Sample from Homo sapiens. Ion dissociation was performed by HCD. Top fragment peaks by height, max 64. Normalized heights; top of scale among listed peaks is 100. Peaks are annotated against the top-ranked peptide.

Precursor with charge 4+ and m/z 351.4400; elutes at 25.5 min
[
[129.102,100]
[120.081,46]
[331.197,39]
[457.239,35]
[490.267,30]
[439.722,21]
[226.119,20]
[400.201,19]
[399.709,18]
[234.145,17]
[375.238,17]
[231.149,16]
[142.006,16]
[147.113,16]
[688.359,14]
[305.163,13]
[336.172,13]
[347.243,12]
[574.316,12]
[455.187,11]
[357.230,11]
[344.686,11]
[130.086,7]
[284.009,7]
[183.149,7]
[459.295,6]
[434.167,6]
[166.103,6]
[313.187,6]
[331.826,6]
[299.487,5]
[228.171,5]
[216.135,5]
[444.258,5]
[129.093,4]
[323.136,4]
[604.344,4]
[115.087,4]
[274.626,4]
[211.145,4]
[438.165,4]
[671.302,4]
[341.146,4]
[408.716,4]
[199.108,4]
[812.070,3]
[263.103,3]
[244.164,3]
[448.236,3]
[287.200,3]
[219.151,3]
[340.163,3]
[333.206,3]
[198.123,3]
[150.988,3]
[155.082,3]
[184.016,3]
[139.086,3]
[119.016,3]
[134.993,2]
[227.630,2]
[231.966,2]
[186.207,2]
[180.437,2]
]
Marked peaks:
y1	147.113
y2	234.145
y3	331.197
y3(2+)	166.103
y4	459.295
y5	574.316
y6	688.359
y6(2+)	344.686
y7(2+)	408.716
y8(2+)	457.239
y8(3+)	305.163
b2	228.171
b3	375.238
b4	490.267
y1-18	129.102
y1-17	130.086
y2-18	216.135
y3-18	313.187
y6-17(2+)	336.172
y7-18(2+)	399.709
y7-17(2+)	400.201
y8-18(2+)	448.236
b2-17	211.145
b3-18	357.230
a3	347.243
PQ-28 internal	198.123
PQ internal	226.119
FD internal	263.103
PQN internal	340.163
DPQ internal	341.146
DPQN internal	455.187
immonium F	120.081
Peptide call: KVFDPQNDKPSK
Certainty: 0.99
Other candidates: none close
PTMs: none; Theoretical neutral mass: 1401.7252 Da; Precursor mass error: +4.0 ppm; Explained intensity: 76%; From protein: Actin-related protein 2/3 complex subunit 3 (ARPC3, O15145); Location: 147-158; Organism: Homo sapiens; Stretches of unproven order: K1-V2